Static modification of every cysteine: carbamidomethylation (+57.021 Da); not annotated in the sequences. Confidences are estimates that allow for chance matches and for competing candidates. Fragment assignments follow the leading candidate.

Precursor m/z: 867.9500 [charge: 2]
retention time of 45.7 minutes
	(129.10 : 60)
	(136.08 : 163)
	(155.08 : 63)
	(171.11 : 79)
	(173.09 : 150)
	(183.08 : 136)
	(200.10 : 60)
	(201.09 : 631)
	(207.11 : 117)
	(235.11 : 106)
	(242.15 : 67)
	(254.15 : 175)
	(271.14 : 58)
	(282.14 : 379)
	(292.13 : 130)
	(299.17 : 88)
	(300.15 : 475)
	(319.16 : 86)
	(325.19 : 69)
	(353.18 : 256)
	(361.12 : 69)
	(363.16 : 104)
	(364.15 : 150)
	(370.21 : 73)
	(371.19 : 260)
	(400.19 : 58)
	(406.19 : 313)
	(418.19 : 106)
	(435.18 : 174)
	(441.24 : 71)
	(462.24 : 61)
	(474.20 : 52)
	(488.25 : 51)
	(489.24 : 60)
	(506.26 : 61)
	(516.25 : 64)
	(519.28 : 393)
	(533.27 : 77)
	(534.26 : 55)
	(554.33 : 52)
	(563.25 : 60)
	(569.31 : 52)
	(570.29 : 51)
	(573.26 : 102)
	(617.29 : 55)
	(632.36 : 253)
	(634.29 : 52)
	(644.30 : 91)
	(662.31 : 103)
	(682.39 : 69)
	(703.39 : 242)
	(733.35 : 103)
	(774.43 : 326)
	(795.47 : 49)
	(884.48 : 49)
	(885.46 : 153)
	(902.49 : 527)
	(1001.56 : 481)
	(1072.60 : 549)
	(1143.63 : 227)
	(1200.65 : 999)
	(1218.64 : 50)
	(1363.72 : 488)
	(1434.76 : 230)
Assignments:
y13 1200.65
b2 201.09
y11 1072.60
y9 902.49
y14 1363.72
y10 1001.56
b3 300.15
y5 519.28
b3-H2O 282.14
y8 774.43
y4 406.19
b4 371.19
b4-H2O 353.18
y6 632.36
y7 703.39
y15 1434.76
y12 1143.63
Imm-Y 136.08
y9-NH3 885.46
a2 173.09
b2-H2O 183.08
int. AYG 292.13
int. AY-CO 207.11
int. AY 235.11
int. AYGA 363.16
b7 662.31
b8 733.35
b6-H2O 573.26
b7-H2O 644.30
int. AVQ 299.17
y3 319.16
int. AV 171.11
int. AAVQ 370.21
int. AVA 242.15
b5-H2O 516.25
a5 506.26
y1-H2O 129.10
int. QA 200.10
int. QAA 271.14
b5 534.26
y9-H2O 884.48
Top candidate: EAVAYGAAVQAAILSGDK selected as M+1
Certainty: 0.90
Modifications: none; Molecular formula: C76H124N20O26; Bond coverage: 14 of 17; Protein: Heat shock cognate 71 kDa protein (HSPA8, P11142); Position in protein: 367-384; Taxon: Homo sapiens; Precursor neutral mass: 1733.885 Da (M+1 peak)

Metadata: This one is from Homo sapiens. The spectra were recorded with HCD fragmentation.